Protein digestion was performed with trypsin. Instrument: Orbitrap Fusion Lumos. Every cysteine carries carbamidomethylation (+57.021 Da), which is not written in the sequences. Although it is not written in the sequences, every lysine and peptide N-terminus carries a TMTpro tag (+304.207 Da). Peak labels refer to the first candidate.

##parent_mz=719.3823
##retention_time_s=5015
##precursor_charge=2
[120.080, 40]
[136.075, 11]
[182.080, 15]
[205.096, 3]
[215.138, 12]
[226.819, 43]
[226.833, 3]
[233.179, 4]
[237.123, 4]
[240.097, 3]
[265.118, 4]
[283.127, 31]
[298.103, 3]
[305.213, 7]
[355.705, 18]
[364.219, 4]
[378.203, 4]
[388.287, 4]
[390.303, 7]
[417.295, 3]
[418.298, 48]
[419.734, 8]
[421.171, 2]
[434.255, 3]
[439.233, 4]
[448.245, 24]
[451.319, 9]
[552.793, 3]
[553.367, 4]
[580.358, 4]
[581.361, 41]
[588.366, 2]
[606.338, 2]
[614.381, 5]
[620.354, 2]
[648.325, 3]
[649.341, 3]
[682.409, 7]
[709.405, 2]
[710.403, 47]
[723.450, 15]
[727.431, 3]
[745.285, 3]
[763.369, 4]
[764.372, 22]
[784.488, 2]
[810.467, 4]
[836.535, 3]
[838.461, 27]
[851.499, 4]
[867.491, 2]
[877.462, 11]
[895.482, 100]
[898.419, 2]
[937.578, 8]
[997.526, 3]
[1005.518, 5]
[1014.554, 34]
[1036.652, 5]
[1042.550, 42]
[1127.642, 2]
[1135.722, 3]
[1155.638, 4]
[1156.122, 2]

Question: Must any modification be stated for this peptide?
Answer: No modifications to list.

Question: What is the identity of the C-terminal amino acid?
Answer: Tyrosine, written Y.

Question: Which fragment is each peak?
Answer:
y(1) 182.080
y(2) 283.127
b(1) 418.298
b(2) 581.361
b(3) 710.403
b(4) 838.461
b(5) 895.482
b(6) 1042.550
b(7) 1155.638
y(2)-18 265.118
y(3)-18 378.203
a(1) 390.303
a(2) 553.367
a(3) 682.409
a(4) 810.467
a(5) 867.491
a(6) 1014.554
a(7) 1127.642
int. GF 205.096
int. IT 215.138
int. YEQ 421.171
imm F 120.080
imm Y 136.075
tag ion 305.213

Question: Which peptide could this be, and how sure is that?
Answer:
1. LYEQGFITY 99%

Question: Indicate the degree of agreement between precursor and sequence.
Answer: Taking 719.3829 as the calculated m/z, the error equals -0.8 ppm.

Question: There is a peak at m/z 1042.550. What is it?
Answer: m/z 1042.550 is b(6): the first 6 residues (LYEQGF), charge 1+.

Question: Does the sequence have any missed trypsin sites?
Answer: No missed cleavages.